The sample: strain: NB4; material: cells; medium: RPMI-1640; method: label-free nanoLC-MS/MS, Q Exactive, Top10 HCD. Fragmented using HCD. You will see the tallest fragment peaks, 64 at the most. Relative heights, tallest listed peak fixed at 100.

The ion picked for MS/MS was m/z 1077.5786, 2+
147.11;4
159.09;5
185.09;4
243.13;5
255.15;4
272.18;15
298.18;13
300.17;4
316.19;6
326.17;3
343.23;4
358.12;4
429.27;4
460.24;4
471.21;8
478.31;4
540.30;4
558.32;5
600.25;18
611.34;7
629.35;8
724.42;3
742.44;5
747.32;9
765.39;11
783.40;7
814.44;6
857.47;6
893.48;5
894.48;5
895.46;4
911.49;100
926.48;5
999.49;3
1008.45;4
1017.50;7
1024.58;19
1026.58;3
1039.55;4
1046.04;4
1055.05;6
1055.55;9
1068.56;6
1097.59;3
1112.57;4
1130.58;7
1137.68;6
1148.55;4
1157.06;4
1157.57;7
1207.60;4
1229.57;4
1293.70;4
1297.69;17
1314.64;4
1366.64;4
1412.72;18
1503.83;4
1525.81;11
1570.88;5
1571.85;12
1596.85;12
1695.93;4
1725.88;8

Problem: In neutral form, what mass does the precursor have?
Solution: With 1.00728 as the proton mass, (m/z − 1.00728) × 2 = 2153.143 Da.

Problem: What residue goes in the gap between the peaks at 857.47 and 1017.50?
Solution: The separation is 160.03, consistent with cysteine (C) with carbamidomethylation at residue mass 160.03.

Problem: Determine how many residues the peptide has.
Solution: 19 residues long.

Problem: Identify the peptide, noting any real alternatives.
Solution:
1. TTLLEALDC(cam)ILPPTRPTDK	very high

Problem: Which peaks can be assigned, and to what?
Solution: y1+ 147.11 | b2-H2O+ 185.09 | internal-LE 243.13 | b3-H2O+ 298.18 | b3+ 316.19 | b4+ 429.27 | y4+ 460.24 | b5-H2O+ 540.30 | b5+ 558.32 | b6-H2O+ 611.34 | b6+ 629.35 | b7-H2O+ 724.42 | b7+ 742.44 | y7+ 814.44 | b8+ 857.47 | y8-H2O+ 893.48 | y8-NH3+ 894.48 | y8+ 911.49 | b9-H2O+ 999.49 | b9+ 1017.50 | y9+ 1024.58 | parent-H2O++ 1068.56 | b10-H2O+ 1112.57 | b10+ 1130.58 | y10+ 1137.68 | y11+ 1297.69 | y12+ 1412.72 | y13+ 1525.81 | y14+ 1596.85 | y15+ 1725.88